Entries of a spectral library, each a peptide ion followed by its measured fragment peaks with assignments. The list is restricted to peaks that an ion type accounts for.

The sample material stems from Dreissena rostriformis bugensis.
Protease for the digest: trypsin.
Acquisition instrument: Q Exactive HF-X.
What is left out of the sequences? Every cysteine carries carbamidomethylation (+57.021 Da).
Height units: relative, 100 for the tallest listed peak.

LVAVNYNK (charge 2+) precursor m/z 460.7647
129.1023 88 y1-H2O
130.0864 44 y1-NH3
136.0757 65 Y immonium
147.1129 49 y1
185.1650 100 a2
213.1598 26 b2
261.1559 23 y2
285.1541 23 AVN internal
424.2179 18 y3
538.2603 21 y4
637.3311 11 y5
708.3673 47 y6
807.4346 11 y7
Confidence: very strong, 99%